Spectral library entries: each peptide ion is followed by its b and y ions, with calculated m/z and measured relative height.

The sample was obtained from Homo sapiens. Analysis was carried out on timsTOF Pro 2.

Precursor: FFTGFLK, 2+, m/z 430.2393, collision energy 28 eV
[260.197, 38.7] <y2>;[295.144, 43.1] <b2>;[396.192, 26.6] <b3>;[407.265, 40.2] <y3>;
[453.213, 12.4] <b4>;[464.287, 48.3] <y4>;[565.334, 100.0] <y5>;[712.403, 81.2] <y6>

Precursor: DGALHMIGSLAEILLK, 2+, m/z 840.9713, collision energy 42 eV
[260.197, 100.0] <y2>;[373.281, 49.2] <y3>;[486.365, 33.5] <y4>;[494.236, 55.3] <b5>;
[615.408, 27.9] <y5>;[625.276, 91.6] <b6>;[686.445, 45.8] <y6>;[738.360, 58.6] <b7>;
[795.382, 46.9] <b8>;[799.529, 60.4] <y7>;[882.414, 22.4] <b9>;[886.561, 12.3] <y8>;
[943.582, 88.3] <y9>;[995.498, 60.4] <b10>;[1056.666, 64.3] <y10>;[1066.535, 20.7] <b11>;
[1187.707, 38.5] <y11>;[1195.578, 36.9] <b12>;[1308.662, 50.8] <b13>;[1324.766, 23.5] <y12>;
[1421.746, 17.3] <b14>;[1534.830, 6.1] <b15>

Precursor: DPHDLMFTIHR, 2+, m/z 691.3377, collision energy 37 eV
[673.378, 44.5] <y5>;[709.297, 26.6] <b6>;[804.419, 31.2] <y6>;[917.503, 64.8] <y7>;
[1032.530, 100.0] <y8>

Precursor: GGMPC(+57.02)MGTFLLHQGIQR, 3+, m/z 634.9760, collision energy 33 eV
[343.143, 39.4] <b4>;[369.704, 81.0] <y6++>;[426.246, 36.4] <y7++>;[473.283, 37.2] <y4>;
[482.788, 44.6] <y8++>;[503.174, 23.8] <b5>;[556.322, 46.3] <y9++>;[601.342, 34.6] <y5>;
[606.846, 70.1] <y10++>;[635.357, 42.8] <y11++>;[700.877, 52.4] <y12++>;[738.401, 43.7] <y6>;
[780.892, 38.5] <y13++>;[829.419, 100.0] <y14++>;[851.485, 36.8] <y7>;[964.569, 13.0] <y8>;
[1111.637, 8.7] <y9>;[1212.685, 17.7] <y10>;[1269.706, 44.2] <y11>;[1400.747, 25.5] <y12>